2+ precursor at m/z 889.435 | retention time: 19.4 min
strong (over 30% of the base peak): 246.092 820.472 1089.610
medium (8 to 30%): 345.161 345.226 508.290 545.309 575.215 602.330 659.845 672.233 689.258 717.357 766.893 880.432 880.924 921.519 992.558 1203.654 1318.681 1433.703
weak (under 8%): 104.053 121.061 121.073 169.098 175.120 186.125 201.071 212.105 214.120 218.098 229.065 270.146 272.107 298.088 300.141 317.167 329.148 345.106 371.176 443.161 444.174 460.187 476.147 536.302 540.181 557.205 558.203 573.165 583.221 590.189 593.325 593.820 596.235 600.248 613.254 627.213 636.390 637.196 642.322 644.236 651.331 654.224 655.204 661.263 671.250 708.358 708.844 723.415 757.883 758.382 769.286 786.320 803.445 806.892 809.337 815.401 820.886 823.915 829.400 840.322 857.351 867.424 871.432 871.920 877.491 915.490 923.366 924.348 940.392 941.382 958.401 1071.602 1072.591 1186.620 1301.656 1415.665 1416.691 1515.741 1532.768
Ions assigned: 175.120 = y1, 345.226 = y3, 508.290 = y4, 636.390 = y5, 723.415 = y6, 820.472 = y7, 921.519 = y8, 992.558 = y9, 1089.610 = y10, 545.309 = y10^2, 1203.654 = y11, 602.330 = y11^2, 1318.681 = y12, 659.845 = y12^2, 1433.703 = y13, 717.357 = y13^2, 1532.768 = y14, 766.893 = y14^2, 823.915 = y15^2, 246.092 = b2, 345.161 = b3, 460.187 = b4, 575.215 = b5, 689.258 = b6, 786.320 = b7, 857.351 = b8, 958.401 = b9, 803.445 = y7-NH3, 1071.602 = y10-H2O, 1072.591 = y10-NH3, 536.302 = y10-H2O^2, 1186.620 = y11-NH3, 593.325 = y11-H2O^2, 593.820 = y11-NH3^2, 1301.656 = y12-NH3, 651.331 = y12-NH3^2, 1416.691 = y13-NH3, 708.358 = y13-H2O^2, 708.844 = y13-NH3^2, 1515.741 = y14-NH3, 757.883 = y14-H2O^2, 758.382 = y14-NH3^2, 815.401 = y15-NH3^2, 229.065 = b2-NH3, 443.161 = b4-NH3, 557.205 = b5-H2O, 671.250 = b6-H2O, 672.233 = b6-NH3, 769.286 = b7-NH3, 840.322 = b8-NH3, 940.392 = b9-H2O, 218.098 = a2, 317.167 = a3, 661.263 = a6, 880.432 = precursor-H2O^2, 880.924 = precursor-NH3^2, 169.098 = internal-PA, 186.125 = internal-NV-CO, 212.105 = internal-NP, 214.120 = internal-NV, 270.146 = internal-PAT, 329.148 = internal-NVD, 345.106 = internal-DDN, 444.174 = internal-NVDD, 104.053 = immonium M
Proposed sequence: MNVDDNPATPSKYGIR
P(correct): 0.99
Modifications: none | Monoisotopic mass: 1776.8465 Da | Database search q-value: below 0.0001 | Source protein: Thioredoxin (trx, Q72B01) | Location: 56-71 | Taxon: Nitratidesulfovibrio vulgaris | Observed mass: 1776.855 Da | Order not shown by the fragments: G14-I15

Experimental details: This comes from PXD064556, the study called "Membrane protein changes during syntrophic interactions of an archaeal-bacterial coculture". Species listed for the study: Nitratidesulfovibrio vulgaris str. Hildenborough and Methanococcus maripaludis S2. Conditions of this sample: material: whole cells; medium: CCMA medium, anaerobic, 37 °C; time: stationary phase. Peptides were produced with trypsin as the protease. Instrument used: Orbitrap Exploris 480. Fragmentation used: HCD.